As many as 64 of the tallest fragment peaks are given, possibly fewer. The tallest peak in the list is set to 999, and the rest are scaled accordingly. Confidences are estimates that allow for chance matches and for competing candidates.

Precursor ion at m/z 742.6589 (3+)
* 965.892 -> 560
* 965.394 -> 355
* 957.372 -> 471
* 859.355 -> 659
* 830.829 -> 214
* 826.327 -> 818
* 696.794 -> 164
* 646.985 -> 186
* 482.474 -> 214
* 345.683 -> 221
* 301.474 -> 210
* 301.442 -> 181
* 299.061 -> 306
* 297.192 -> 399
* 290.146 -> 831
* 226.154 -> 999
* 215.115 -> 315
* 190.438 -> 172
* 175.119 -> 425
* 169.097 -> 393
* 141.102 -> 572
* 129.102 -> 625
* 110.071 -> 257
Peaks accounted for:
ion	m/z
y1	175.119
y2	290.146
y8	826.327
y9	957.372
y19^2+	859.355
y21^2+	965.394
b2	169.097
b3	297.192
a2	141.102
PK internal	226.154
immonium H	110.071
y21^2+ isotope	965.892
Match: APKPDGPGGGPGGSHMGGSYGDDR (fairly high, 90%)
Modifications: none
Monoisotopic mass: 2224.9556 Da
Precursor mass error: -0.3 ppm
Cleavages seen: 7 of 23
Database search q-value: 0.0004
Neutral mass: 2224.955 Da
Order not shown by the fragments: A1-P2, P4-D5, G6-H15, G17-D22

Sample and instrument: The sample was sourced from Sus scrofa domesticus. Digested with trypsin. Run on Q Exactive HF, fragmented with HCD.